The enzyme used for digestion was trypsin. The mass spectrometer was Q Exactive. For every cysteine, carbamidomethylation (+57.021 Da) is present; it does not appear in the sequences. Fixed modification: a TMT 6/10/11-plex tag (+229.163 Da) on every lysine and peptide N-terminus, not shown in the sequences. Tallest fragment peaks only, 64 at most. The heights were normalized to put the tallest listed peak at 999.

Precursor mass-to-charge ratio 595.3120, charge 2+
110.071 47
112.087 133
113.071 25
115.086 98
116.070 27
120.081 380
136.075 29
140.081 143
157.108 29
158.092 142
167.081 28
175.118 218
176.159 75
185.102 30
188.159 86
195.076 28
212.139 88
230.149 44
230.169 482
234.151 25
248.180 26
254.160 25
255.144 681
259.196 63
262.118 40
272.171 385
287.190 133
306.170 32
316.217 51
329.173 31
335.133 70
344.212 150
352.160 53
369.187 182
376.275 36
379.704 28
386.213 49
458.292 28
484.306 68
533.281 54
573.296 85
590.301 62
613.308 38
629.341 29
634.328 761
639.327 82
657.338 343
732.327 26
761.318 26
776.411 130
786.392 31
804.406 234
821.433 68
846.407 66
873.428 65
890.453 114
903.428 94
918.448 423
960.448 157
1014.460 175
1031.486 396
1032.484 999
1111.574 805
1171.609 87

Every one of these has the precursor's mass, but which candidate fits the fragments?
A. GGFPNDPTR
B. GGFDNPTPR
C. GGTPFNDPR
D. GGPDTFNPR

It is D, GGPDTFNPR. The counts of b and y ions that match are 5 for A, 7 for B, 7 for C and 12 for D.

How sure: 99%
What each peak is:
y5: 634.328
y2-17: 255.144
whole tag: 230.169
b7: 918.448
y2: 272.171
immonium F: 120.081
b5: 657.338
b6: 804.406
y1: 175.118
y3-17: 369.187
b2: 344.212
y1-17: 158.092
b1: 287.190
immonium R-17: 112.087
a6: 776.411
a7: 890.453
y8: 903.428
b5-18: 639.327
y7: 846.407
a1: 259.196
y4: 533.281
a2: 316.217
y3: 386.213
int. FN: 262.118
b6-18: 786.392
y1-18: 157.108
a5: 629.341
y6-17: 732.327
y2-18: 254.160